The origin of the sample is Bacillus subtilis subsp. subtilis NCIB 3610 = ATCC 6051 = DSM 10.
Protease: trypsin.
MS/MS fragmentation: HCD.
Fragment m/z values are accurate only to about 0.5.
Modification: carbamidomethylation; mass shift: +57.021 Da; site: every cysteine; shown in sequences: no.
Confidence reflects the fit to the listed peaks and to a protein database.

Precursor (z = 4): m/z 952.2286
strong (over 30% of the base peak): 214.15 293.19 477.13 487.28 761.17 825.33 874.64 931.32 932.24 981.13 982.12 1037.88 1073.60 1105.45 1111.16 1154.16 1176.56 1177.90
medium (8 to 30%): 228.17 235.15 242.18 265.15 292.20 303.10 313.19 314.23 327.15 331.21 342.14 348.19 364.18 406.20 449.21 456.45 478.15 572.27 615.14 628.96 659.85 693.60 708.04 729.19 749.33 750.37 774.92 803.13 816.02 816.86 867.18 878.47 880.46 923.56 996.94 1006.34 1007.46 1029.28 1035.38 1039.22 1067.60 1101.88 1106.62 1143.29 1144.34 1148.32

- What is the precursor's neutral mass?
  Using (m/z − 1.00728) × 4, the mass is 3804.885 Da.

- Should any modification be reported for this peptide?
  No, there is none to report.

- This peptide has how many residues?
  33 residues in total.

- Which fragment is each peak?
  331.21 = y3 +LAK, 487.28 = y4 +R, 749.33 = y6 +FD, 878.47 = y7 +E, 1006.34 = y8 +Q, 1105.45 = y9 +V, 1176.56 = y10 +A, 659.85 = y12++ +AA, 874.64 = y16++, 931.32 = y17++ +N, 981.13 = y18++ +V, 1037.88 = y19++ +I, 348.19 = b3 +LAY, 477.13 = b4 +E, 923.56 = b15++, 313.19 = y3-H2O, 572.27 = b5-H2O, 449.21 = a4, 1106.62 = y9 iso1

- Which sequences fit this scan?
    LAYEINDFRDGFYQIVNVQSDAAAVQEFDRLAK [99%]

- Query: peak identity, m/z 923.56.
  m/z: 923.56 | Ion: b15++ | Description: the first 15 residues (LAYEINDFRDGFYQI), charge 2+

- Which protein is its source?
  Small ribosomal subunit protein bS6 (rpsF, P21468), residues 48 to 80.

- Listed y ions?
  y3, y4, y6, y7, y8, y9, y10, y12, y16, y17, y18 and y19.